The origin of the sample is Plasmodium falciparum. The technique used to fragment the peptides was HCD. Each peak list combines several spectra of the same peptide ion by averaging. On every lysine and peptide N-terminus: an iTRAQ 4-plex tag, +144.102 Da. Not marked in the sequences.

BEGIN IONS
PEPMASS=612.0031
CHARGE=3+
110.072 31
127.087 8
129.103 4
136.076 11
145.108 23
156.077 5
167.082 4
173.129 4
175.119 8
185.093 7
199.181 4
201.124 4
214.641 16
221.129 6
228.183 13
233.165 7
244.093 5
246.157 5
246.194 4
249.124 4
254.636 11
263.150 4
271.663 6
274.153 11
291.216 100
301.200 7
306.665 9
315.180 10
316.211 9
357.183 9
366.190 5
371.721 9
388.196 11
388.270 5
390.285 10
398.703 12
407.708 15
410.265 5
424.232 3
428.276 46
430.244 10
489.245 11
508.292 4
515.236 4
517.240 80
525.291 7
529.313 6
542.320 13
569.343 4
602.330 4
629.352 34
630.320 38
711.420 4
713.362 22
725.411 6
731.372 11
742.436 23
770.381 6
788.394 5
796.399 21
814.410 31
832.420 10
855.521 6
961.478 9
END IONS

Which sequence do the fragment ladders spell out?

The precursor at m/z 612.0031 with charge 3+ has a neutral mass of 1832.987 Da.

Start at 19.018 (water plus a proton) and follow the y series from the C-terminus:
y1 291.216: +272.198 = K(+144.10)
y2 428.276: +137.060 = H
y3 542.320: +114.044 = N
y4 629.352: +87.032 = S
y5 742.436: +113.084 = L/I
y6 855.521: +113.085 = L/I
Going from the last y ion to the whole peptide (MH+): 978.47 = unidentified residues

b ladder, starting at 1.007 for a proton, read from the N-terminus:
b1 274.153: +273.146 = E with the terminal +144.10
b2 388.196: +114.043 = N
b3 517.240: +129.044 = E
b4 630.320: +113.080 = L/I
b5 731.372: +101.052 = T
b6 832.420: +101.048 = T

Between the cleavages of b 832.420 and y 855.521, by the precursor mass: 147.06 = F

The matched sequence, ENEITTFILSNHK, has a theoretical mass of 1832.988 Da. These steps cannot tell L from I.

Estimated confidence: secure, 99%
Assignments:
291.216	y1
428.276	y2
214.641	y2 2+
542.320	y3
271.663	y3 2+
629.352	y4
315.180	y4 2+
742.436	y5
371.721	y5 2+
855.521	y6
274.153	b1
388.196	b2
517.240	b3
630.320	b4
731.372	b5
832.420	b6
410.265	y2-H2O
525.291	y3-NH3
263.150	y3-NH3 2+
306.665	y4-NH3 2+
725.411	y5-NH3
713.362	b5-H2O
814.410	b6-H2O
961.478	b7-H2O
246.157	a1
489.245	a3
602.330	a4
173.129	internal LS-CO
201.124	internal LS
221.129	internal TF-CO
244.093	internal NE
249.124	internal TF
357.183	internal NEI
110.072	imm(H)
145.108	whole tag